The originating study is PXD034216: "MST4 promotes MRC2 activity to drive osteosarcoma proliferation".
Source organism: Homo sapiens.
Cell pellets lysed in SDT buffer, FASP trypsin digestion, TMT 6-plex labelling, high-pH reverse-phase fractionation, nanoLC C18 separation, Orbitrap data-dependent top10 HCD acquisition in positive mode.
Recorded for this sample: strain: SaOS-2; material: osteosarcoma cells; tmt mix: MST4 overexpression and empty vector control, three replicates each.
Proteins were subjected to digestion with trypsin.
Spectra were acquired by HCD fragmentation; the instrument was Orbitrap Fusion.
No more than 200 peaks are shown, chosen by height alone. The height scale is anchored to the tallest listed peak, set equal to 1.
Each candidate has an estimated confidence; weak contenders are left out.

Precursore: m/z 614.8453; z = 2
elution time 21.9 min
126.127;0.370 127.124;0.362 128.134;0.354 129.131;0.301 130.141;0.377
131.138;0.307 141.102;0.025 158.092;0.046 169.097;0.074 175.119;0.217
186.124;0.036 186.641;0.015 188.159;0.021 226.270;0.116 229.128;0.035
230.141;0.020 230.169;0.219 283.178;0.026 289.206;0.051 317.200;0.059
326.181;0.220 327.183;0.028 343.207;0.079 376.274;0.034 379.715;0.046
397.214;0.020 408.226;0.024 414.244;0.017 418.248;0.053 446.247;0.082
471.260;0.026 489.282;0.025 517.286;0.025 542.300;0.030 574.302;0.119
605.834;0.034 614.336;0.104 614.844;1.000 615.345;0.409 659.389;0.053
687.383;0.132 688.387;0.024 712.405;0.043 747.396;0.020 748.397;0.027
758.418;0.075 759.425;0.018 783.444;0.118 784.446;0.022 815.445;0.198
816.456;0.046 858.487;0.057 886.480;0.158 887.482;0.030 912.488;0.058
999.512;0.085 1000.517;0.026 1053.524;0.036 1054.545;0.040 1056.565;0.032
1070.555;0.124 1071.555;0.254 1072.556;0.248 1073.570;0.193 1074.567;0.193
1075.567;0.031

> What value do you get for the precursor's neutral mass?
First m/z − 1.00728, then × 2: 1227.676 Da.

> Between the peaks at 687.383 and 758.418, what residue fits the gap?
The spacing of 71.035 matches alanine (A), whose residue mass is 71.037.

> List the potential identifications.
(+229.16)-SEAGLAGAPAR, 0.99

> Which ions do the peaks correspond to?
ion	m/z
y1+ +R	175.119
y3+ +PA	343.207
y4+ +A	414.244
y5+ +G	471.260
y6+ +A	542.300
y8+ +GL	712.405
y9+ +A	783.444
y10+ +E	912.488
b1+ +(+229.16)-S	317.200
b2+ +E	446.247
b3+ +A	517.286
b4+ +G	574.302
b5+ +L	687.383
b6+ +A	758.418
b7+ +G	815.445
b8+ +A	886.480
y1-NH3+	158.092
y2-NH3+	229.128
y3-NH3+	326.181
y4-NH3+	397.214
a1+	289.206
a2+	418.248
a3+	489.282
a5+	659.389
a8+	858.487
precursor-H2O++	605.834
precursor++	614.844
internal AP-CO	141.102
internal AP	169.097
whole tag	230.169
reporter ion	126.127
reporter ion	127.124
reporter ion	128.134
reporter ion	129.131
reporter ion	130.141
reporter ion	131.138
y3-NH3+ isotope	327.183
precursor++ isotope	615.345
b5+ isotope	688.387
b6+ isotope	759.425
y9+ isotope	784.446
b8+ isotope	887.482

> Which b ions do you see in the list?
b1, b2, b3, b4, b5, b6, b7 and b8.

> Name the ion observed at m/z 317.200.
Peak at m/z 317.200, assigned b1+: the first residue (S), charge 1+.

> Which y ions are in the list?
y1, y3, y4, y5, y6, y8, y9 and y10.